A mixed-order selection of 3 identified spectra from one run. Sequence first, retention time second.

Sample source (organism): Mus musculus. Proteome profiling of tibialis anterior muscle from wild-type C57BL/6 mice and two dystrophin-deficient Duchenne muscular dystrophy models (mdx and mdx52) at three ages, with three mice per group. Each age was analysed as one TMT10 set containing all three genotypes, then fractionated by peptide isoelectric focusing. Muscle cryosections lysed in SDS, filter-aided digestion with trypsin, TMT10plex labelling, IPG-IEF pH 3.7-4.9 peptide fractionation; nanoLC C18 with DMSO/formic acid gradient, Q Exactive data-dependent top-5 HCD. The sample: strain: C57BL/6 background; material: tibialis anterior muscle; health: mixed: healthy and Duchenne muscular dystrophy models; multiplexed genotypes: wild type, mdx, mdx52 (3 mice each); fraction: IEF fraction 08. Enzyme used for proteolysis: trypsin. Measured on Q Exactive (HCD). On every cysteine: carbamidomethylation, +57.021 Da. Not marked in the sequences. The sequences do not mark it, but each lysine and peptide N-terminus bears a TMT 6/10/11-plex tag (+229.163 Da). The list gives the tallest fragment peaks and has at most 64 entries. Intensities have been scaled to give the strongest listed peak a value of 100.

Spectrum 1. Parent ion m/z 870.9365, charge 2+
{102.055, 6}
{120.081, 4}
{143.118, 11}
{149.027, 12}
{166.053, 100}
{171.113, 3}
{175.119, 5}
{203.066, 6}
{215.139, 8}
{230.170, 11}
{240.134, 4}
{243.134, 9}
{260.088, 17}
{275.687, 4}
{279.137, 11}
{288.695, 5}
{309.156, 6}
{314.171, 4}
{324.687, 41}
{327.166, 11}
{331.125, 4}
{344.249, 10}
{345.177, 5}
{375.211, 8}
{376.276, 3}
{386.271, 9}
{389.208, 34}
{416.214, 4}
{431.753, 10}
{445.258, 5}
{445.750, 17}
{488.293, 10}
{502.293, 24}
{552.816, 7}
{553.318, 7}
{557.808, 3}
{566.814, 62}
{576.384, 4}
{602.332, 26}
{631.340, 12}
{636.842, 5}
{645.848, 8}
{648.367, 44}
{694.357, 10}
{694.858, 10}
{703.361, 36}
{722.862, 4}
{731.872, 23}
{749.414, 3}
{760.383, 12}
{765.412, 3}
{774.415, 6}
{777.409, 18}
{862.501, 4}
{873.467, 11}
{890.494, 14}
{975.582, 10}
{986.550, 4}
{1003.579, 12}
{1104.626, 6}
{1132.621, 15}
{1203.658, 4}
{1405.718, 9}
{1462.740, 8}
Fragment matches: y1 +M[+15.9949] = 166.053 | y2 +I = 279.137 | b1 +R = 386.271 | b3 +FD = 648.367 | b4 +E = 777.409 | b5 +I = 890.494 | b6 +L = 1003.579 | b6(2+) = 502.293 | b7 +E = 1132.621 | b7(2+) = 566.814 | b8 +A = 1203.658 | b8(2+) = 602.332 | b9(2+) +S = 645.848 | b10 +D = 1405.718 | b10(2+) = 703.361 | b11 +G = 1462.740 | b11(2+) = 731.872 | y2-CH4SO = 215.139 | b3-NH3 = 631.340 | b4-NH3 = 760.383 | b5-NH3 = 873.467 | b6-NH3 = 986.550 | b7-H2O(2+) = 557.808 | b9-H2O(2+) = 636.842 | b10-H2O(2+) = 694.357 | b11-H2O(2+) = 722.862 | a4 = 749.414 | a5 = 862.501 | a6 = 975.582 | a7 = 1104.626 | int GI-CO = 143.118 | int GI = 171.113 | int SD = 203.066 | int EI = 243.134 | int SDG = 260.088 | int LEA = 314.171 | int ASDG = 331.125 | imm E = 102.055 | imm F = 120.081 | whole tag = 230.170 | b10-H2O(2+)+i = 694.858
Best candidate: RFDEILEASDGIM[+15.9949], firm, 99%
tR = 53.8 min

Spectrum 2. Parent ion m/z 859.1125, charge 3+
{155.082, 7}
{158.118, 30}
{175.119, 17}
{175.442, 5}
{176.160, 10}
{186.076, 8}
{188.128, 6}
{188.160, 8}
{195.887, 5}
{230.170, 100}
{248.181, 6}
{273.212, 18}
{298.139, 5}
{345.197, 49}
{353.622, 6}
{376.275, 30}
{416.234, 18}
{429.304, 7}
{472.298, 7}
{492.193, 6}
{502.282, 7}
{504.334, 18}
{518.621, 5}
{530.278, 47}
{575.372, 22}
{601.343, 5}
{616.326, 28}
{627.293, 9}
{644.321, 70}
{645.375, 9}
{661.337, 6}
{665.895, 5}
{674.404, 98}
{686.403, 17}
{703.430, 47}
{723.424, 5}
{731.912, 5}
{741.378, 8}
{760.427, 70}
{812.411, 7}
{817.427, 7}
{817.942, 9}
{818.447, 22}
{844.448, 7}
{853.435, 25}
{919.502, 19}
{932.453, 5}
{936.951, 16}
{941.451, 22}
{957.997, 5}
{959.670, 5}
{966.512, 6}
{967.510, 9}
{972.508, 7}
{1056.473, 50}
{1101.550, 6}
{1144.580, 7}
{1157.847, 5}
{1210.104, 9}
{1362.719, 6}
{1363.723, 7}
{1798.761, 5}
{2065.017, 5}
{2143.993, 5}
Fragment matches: y1 +K = 376.275 | y2 +Q = 504.334 | y3 +A = 575.372 | y4 +Q = 703.430 | y6 +TD = 919.502 | y8(2+) +AK = 674.404 | y9(2+) +D = 731.912 | y10(2+) +G = 760.427 | y11(2+) +N[+0.9840] = 817.942 | y14(2+) +PAE = 966.512 | b1 +D = 345.197 | b2 +A = 416.234 | b3 +N = 530.278 | b4 +N = 644.321 | b5 +P = 741.378 | b6 +A = 812.411 | b7 +E = 941.451 | b8 +N[+0.9840] = 1056.473 | b14(2+) = 936.951 | y4-NH3 = 686.403 | y8-NH3(2+) = 665.895 | y14-NH3(2+) = 957.997 | b4-NH3 = 627.293 | a3 = 502.282 | a4 = 616.326 | precursor-NH3(3+) = 853.435 | int PAE = 298.139 | int AK = 429.304 | int DAKT = 645.375 | whole tag = 230.170
Best candidate: DANNPAEN[+0.9840]GDAKTDQAQK, firm, 99%
tR = 23.7 min

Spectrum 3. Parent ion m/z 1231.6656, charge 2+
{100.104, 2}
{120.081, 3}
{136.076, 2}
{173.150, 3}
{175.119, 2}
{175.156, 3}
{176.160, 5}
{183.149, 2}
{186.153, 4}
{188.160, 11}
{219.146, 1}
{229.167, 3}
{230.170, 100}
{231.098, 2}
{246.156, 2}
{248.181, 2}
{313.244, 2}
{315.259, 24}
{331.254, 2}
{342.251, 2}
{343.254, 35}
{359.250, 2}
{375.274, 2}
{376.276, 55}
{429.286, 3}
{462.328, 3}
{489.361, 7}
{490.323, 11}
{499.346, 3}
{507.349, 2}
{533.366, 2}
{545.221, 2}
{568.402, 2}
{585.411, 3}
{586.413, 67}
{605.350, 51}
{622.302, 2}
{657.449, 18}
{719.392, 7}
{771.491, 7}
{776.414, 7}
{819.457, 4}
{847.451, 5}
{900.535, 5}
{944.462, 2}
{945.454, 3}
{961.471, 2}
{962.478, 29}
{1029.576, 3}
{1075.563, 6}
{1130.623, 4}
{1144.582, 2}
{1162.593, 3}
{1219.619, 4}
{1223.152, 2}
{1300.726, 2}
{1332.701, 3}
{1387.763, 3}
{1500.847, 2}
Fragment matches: y1 +K = 376.276 | y2 +L = 489.361 | y3 +P = 586.413 | y4 +A = 657.449 | y5 +N = 771.491 | y6 +E = 900.535 | y7 +E = 1029.576 | y8 +T = 1130.623 | y10 +GI = 1300.726 | y11 +S = 1387.763 | y12 +L = 1500.847 | b1 +I = 343.254 | b2 +F = 490.323 | b3 +N[+0.9840] = 605.350 | b4 +N = 719.392 | b5 +G = 776.414 | b6 +A = 847.451 | b7 +D = 962.478 | b8 +L = 1075.563 | b9 +S = 1162.593 | b10 +G = 1219.619 | b11 +I = 1332.701 | y1-NH3 = 359.250 | y3-H2O = 568.402 | b7-H2O = 944.462 | b7-NH3 = 945.454 | b9-H2O = 1144.582 | a1 = 315.259 | a2 = 462.328 | a6 = 819.457 | precursor-NH3(2+) = 1223.152 | int TE = 231.098 | imm F = 120.081 | whole tag = 230.170
Best candidate: IFN[+0.9840]NGADLSGITEENAPLK, good, 95%; alternatively IFNN[+0.9840]GADLSGITEENAPLK, speculative, 5%
The site of the modification is ambiguous.
tR = 55.9 min